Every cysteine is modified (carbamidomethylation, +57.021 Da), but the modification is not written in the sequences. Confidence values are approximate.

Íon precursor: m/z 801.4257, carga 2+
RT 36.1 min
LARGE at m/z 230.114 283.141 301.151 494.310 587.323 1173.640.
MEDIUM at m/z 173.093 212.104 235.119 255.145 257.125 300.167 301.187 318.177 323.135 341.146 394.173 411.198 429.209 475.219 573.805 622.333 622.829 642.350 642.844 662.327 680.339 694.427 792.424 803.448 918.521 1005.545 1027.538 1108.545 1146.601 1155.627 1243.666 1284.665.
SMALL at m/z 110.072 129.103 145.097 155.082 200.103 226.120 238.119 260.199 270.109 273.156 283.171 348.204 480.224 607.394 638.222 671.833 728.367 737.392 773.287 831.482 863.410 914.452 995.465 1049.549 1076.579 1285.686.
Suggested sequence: GATAQPASSHSLPHIK 99%
Explained intensity: 70%
Backbone bonds with an ion: 13 of 15
Protein: SHC-transforming protein 4 (SHC4, Q6S5L8)
Species: Homo sapiens
Precursor neutral mass: 1600.837 Da
Annotation: y2 = 260.199; y4 = 494.310; y5 = 607.394; y6 = 694.427; y7 = 831.482; y8 = 918.521; y9 = 1005.545; y10 = 1076.579; y11 = 1173.640; y11^2+ = 587.323; y14^2+ = 737.392; b3 = 230.114; b4 = 301.151; b5 = 429.209; b11 = 995.465; b12 = 1108.545; b14^2+ = 671.833; b15^2+ = 728.367; y1-H2O = 129.103; y11-H2O = 1155.627; y12-NH3 = 1284.665; y12-H2O^2+ = 642.350; y12-NH3^2+ = 642.844; b3-H2O = 212.104; b4-H2O = 283.141; b5-H2O = 411.198; a4 = 273.156; precursor-H2O^2+ = 792.424; internal AT-CO = 145.097; internal AT-H2O = 155.082; internal AT = 173.093; internal AQ = 200.103; internal QP = 226.120; internal PH = 235.119; internal LPH = 348.204; internal PASSH = 480.224; imm H = 110.072

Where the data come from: This sample is of Homo sapiens origin. The fragmentation method was HCD.